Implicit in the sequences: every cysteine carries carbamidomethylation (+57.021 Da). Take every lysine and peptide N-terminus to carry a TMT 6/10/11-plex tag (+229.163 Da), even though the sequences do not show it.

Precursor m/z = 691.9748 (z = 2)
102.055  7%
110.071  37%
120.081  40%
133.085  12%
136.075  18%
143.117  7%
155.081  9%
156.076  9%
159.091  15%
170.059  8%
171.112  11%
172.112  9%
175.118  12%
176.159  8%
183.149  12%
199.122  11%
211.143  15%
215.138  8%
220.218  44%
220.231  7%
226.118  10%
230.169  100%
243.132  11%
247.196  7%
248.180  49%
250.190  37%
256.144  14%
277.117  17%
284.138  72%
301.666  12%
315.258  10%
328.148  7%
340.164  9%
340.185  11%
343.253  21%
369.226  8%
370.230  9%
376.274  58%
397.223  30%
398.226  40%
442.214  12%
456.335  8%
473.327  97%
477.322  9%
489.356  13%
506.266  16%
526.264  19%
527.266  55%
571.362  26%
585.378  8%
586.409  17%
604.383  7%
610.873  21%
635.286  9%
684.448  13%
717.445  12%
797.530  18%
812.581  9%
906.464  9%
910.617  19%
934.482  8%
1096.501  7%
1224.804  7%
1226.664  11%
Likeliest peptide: LLDLLLPK (99%)
Modified residues: only the fixed ones | Calculated mass: 1381.9314 Da | Matched intensity: 31% | From protein: ATP-dependent protease ATPase subunit HslU (hslU, A0A6P1ZLK7) | Organism: Oceanidesulfovibrio marinus | Observed mass: 1381.935 Da | Order taken from the database: none
Fragment annotation: 230.169 (intact tag), 315.258 (a1), 343.253 (b1), 376.274 (y1), 456.335 (b2), 473.327 (y2), 571.362 (b3), 586.409 (y3), 684.448 (b4), 797.530 (b5), 812.581 (y5), 910.617 (b6)

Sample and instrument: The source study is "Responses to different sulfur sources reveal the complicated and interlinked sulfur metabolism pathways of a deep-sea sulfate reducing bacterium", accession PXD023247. The material is from Oceanidesulfovibrio marinus. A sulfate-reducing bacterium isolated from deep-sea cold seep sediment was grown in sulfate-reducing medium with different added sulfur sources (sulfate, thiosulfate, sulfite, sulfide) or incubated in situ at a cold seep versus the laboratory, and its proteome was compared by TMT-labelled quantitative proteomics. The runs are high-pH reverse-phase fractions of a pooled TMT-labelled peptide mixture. Sample details: run type: fraction series; strain: CS1; material: cells. The proteins were cleaved with trypsin. The measurements used Q Exactive Plus as the mass spectrometer and HCD for fragmentation.